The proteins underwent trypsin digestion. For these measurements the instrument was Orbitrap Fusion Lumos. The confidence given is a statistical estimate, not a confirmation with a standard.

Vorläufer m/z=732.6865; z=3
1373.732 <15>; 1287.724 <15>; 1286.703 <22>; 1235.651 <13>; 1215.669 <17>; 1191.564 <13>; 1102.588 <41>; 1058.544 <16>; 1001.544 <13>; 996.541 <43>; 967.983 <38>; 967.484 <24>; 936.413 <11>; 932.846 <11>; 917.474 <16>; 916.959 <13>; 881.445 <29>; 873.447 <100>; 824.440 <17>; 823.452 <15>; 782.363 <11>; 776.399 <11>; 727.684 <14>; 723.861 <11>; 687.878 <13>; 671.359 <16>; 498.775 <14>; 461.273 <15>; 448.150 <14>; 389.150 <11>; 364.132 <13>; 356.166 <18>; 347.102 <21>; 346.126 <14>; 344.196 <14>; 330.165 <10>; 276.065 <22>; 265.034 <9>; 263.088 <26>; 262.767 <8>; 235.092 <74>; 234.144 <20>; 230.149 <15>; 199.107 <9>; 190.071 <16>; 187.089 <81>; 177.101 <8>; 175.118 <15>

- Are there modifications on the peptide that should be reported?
  Yes. The peptide carries the following: carbamidomethylation on C5.

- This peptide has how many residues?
  Length: 19 residues.

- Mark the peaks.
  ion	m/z
y2 +SK	234.144
y4 +VQ	461.273
y6 +WE	776.399
y7 +P	873.447
y8 +K	1001.544
y9 +T	1102.588
y10 +I	1215.669
y11 +A	1286.703
y12 +S	1373.732
y15++ +C(+57.02)DL	881.445
y16++ +A	916.959
y17++ +T	967.484
b2 +MM	263.088
b3 +T	364.132
y3-H2O	344.196
b3-H2O	346.126
a2	235.092
internal TK	230.149
internal C(+57.02)D	276.065
internal AC(+57.02)D	347.102
internal C(+57.02)DL	389.150
internal TAC(+57.02)D	448.150
y17++ isotope	967.983

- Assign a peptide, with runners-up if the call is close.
  MMTAC(+57.02)DLSAITKPWEVQSK
Confidence: secure

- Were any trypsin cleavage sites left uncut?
  No site was missed.

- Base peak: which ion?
  m/z 873.447 is identified as y7, representing the last 7 residues (PWEVQSK), charge 1+.

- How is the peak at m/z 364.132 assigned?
  The identity of the m/z 364.132 peak is b3: the first 3 residues (MMT), charge 1+.

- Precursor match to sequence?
  Referenced to the computed m/z of 732.6881, the error is -2.2 ppm.